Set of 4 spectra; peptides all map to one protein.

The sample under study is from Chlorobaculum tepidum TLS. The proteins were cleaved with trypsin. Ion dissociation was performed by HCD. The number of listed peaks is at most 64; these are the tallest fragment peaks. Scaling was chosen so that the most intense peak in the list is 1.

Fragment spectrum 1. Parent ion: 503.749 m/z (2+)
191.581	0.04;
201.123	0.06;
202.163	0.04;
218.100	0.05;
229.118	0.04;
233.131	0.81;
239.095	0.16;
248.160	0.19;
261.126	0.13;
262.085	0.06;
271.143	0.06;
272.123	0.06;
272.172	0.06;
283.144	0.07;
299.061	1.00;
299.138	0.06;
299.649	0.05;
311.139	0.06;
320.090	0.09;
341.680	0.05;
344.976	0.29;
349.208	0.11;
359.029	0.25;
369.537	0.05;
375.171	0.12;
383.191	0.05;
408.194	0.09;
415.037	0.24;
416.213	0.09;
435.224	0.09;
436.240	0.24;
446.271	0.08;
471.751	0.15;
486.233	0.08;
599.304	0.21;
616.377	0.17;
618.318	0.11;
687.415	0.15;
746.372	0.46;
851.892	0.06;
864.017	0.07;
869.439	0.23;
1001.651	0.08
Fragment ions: 248.160 y(2) +TK, 349.208 y(3) +T, 436.240 y(4) +S, 599.304 y(5) +Y, 746.372 y(6) +F, 261.126 b(2) +M[Oxidation]I, 408.194 b(3) +F, 233.131 a(2), 471.751 p-CH4SO^2
Best match: M[Oxidation]IFYSTTK
Match confidence: very strong, 99%

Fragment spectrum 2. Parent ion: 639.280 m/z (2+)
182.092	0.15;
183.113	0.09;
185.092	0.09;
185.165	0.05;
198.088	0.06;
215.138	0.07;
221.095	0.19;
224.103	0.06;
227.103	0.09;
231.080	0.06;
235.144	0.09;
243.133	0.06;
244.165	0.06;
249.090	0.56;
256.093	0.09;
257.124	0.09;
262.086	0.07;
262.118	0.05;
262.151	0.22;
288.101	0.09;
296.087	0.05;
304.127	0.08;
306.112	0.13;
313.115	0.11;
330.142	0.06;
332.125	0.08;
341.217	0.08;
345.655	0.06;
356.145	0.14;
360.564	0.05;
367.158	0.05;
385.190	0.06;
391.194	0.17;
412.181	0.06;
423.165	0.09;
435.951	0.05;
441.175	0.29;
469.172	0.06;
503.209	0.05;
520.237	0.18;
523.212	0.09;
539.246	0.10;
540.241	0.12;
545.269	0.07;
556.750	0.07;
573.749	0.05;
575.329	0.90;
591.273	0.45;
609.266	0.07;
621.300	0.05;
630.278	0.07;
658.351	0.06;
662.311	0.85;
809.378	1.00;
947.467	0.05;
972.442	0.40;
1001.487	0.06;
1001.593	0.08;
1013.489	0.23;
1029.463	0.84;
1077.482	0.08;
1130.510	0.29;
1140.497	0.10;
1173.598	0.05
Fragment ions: 262.151 y(2) +SR, 391.194 y(3) +E, 520.237 y(4) +E, 591.273 y(5) +A, 662.311 y(6) +A, 809.378 y(7) +F, 972.442 y(8) +Y, 1029.463 y(9) +G, 1130.510 y(10) +T, 249.090 b(2) +M[Oxidation]T, 306.112 b(3) +G, 469.172 b(4) +Y, 503.209 y(4)-NH3, 556.750 y(10)-H2O^2, 185.092 b(2)-CH4SO, 231.080 b(2)-H2O, 288.101 b(3)-H2O, 221.095 a(2)
Best match: M[Oxidation]TGYFAAEESR
Match confidence: very strong, 99%

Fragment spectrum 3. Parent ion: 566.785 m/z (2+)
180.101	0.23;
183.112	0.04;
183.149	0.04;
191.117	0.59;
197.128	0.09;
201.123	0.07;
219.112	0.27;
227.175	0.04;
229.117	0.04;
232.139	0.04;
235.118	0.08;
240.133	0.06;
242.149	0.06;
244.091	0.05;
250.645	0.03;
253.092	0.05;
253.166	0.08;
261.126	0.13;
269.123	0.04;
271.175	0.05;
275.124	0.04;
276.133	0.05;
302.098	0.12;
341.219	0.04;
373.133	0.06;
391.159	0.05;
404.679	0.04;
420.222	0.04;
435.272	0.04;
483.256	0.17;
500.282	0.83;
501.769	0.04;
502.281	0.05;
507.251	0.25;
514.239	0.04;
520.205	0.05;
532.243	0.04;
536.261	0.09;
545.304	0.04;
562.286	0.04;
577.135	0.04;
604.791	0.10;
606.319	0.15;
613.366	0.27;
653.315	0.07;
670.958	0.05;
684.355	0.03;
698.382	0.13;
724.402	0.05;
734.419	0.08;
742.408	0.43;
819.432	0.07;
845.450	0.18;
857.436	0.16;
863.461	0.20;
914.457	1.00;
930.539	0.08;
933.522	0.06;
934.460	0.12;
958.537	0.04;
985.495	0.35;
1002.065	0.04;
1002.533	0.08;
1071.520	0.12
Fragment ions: 500.282 y(4), 613.366 y(5) +I, 742.408 y(6) +E, 857.436 y(7) +D, 914.457 y(8) +G, 985.495 y(9) +A, 219.112 b(2) +FA, 276.133 b(3) +G, 391.159 b(4) +D, 520.205 b(5) +E, 483.256 y(4)-NH3, 724.402 y(6)-H2O, 191.117 a(2), 201.123 internal LD-CO, 229.117 internal LD, 244.091 internal AGD, 302.098 internal GDE, 373.133 internal AGDE
Best match: FAGDEIPLDR
Match confidence: very strong, 99%

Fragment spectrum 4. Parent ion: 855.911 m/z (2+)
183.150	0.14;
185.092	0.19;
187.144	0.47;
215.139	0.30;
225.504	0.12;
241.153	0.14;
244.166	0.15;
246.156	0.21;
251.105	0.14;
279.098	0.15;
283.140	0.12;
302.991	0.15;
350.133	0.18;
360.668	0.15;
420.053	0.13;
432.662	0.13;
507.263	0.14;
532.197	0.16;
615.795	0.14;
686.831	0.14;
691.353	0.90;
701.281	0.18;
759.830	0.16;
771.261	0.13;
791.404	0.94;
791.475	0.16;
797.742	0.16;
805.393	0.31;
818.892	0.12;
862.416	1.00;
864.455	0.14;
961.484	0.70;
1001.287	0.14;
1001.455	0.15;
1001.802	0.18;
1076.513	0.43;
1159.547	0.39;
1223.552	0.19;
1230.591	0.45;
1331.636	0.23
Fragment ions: 246.156 y(2) +AR, 507.263 y(4) +NF, 691.353 y(6) +PS, 805.393 y(7) +N, 862.416 y(8) +G, 961.484 y(9) +V, 1076.513 y(10) +D, 1223.552 y(11) +M[Oxidation], 215.139 b(2) +TL, 1159.547 y(11)-CH4SO, 1230.591 y(12)-CH4SO, 1331.636 y(13)-CH4SO, 187.144 a(2), 185.092 internal PS
Best match: TLTTAM[Oxidation]DVGNPSNFAR
Match confidence: very strong, 99%

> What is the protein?
Threonine synthase (thrC, Q8KAW6).

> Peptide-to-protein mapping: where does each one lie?
MIFYSTTK (1-8), FAGDEIPLDR (62-71), MTGYFAAEESR (117-127), TLTTAMDVGNPSNFAR (299-314).

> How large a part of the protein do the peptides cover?
10% of the sequence (45 out of 441 residues).